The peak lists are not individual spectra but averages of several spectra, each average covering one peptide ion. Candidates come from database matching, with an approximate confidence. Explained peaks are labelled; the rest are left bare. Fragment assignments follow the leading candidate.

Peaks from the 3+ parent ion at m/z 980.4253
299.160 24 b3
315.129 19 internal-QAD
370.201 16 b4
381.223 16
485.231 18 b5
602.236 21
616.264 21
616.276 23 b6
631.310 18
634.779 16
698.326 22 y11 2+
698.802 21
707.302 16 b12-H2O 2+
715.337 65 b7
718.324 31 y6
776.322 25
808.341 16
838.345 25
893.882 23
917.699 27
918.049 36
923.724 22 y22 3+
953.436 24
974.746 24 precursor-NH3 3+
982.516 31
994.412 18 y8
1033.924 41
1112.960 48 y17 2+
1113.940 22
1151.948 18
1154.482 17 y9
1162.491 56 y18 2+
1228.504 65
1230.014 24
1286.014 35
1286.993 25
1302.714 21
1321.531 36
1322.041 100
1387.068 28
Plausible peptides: {"GIQADMVC[Carbamidomethyl]C[Carbamidomethyl]MQHLQLC[Carbamidomethyl]FENEEQAK": "highly likely"}
PTMs: carbamidomethylation on C8, carbamidomethylation on C9 and carbamidomethylation on C16
Intensity explained: 36%
Order not fixed by the main ion series: G1-I2, C8-L13, Q14-L15, F17-E18, N19-K24

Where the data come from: Sample source (organism): Zea mays. Frag. method: CID.